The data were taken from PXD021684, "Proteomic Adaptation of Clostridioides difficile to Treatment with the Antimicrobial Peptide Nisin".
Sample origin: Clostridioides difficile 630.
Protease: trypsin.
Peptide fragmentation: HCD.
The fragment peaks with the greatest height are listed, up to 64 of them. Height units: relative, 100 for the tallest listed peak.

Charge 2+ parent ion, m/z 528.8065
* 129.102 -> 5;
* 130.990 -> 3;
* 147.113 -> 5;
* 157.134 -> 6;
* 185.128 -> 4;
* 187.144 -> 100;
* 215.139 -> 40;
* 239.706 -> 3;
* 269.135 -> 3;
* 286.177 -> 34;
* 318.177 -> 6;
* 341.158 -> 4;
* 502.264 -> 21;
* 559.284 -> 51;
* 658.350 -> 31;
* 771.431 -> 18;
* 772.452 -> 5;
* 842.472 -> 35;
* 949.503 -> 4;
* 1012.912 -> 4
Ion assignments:
187.144: a2
559.284: y7
215.139: b2
842.472: y10
286.177: b3
658.350: y8
502.264: y6
771.431: y9
157.134: internal IA-CO
318.177: y4
129.102: y1-H2O
147.113: y1
185.128: internal IA
Candidates, best first: {"TIALVGPSGGGK": 0.99}
Formula: C46H81N13O15; Precursor error: +0.9 ppm; Share of listed intensity explained: 93%; Source protein: ABC-type transport system, multidrug-family ATP-binding/permease protein (CD630_10840, Q18AT8); Protein positions: 360-371; Species: Clostridioides difficile; Neutral mass: 1055.598 Da